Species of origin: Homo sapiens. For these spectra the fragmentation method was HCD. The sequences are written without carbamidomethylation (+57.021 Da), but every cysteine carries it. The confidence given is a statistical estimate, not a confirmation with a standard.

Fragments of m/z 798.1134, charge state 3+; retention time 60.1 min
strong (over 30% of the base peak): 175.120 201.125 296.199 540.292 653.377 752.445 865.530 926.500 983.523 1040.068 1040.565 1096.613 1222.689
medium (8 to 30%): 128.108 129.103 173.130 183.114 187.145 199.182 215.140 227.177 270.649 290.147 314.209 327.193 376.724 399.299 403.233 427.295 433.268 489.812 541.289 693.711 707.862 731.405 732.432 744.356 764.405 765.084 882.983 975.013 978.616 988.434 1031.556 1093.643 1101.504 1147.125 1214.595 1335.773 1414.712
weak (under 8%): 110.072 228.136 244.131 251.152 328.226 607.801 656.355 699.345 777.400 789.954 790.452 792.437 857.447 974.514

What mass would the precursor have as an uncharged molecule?
2391.318 Da, found by subtracting 1.00728 from the m/z and multiplying the difference by 3.

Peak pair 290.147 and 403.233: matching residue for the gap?
The residue mass of leucine or isoleucine (L/I) is 113.084, which matches the gap of 113.086.

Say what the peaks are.
175.120 -> y1 | 290.147 -> y2 | 403.233 -> y3 | 540.292 -> y4 | 270.649 -> y4^2+ | 653.377 -> y5 | 327.193 -> y5^2+ | 752.445 -> y6 | 376.724 -> y6^2+ | 865.530 -> y7 | 433.268 -> y7^2+ | 978.616 -> y8 | 489.812 -> y8^2+ | 1093.643 -> y9 | 1222.689 -> y10 | 1335.773 -> y11 | 732.432 -> y12^2+ | 789.954 -> y13^2+ | 882.983 -> y15^2+ | 926.500 -> y16^2+ | 983.523 -> y17^2+ | 1040.068 -> y18^2+ | 693.711 -> y18^3+ | 1096.613 -> y19^2+ | 731.405 -> y19^3+ | 1147.125 -> y20^2+ | 201.125 -> b2 | 314.209 -> b3 | 427.295 -> b4 | 1414.712 -> b13 | 707.862 -> b13^2+ | 764.405 -> b14^2+ | 974.514 -> y17-H2O^2+ | 975.013 -> y17-NH3^2+ | 1031.556 -> y18-NH3^2+ | 183.114 -> b2-H2O | 296.199 -> b3-H2O | 699.345 -> b13-NH3^2+ | 173.130 -> a2 | 399.299 -> a4 | 792.437 -> parent-NH3^3+ | 187.145 -> int(TI-CO) | 199.182 -> int(IL-CO) | 215.140 -> int(TI) | 227.177 -> int(IL) | 228.136 -> int(LN) | 244.131 -> int(DK) | 251.152 -> int(LH) | 328.226 -> int(TIL) | 110.072 -> H immonium | 790.452 -> y13^2+ iso1 | 1040.565 -> y18^2+ iso1

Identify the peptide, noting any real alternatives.
  VTILNSGEDKIEDILVLHLDR | 0.99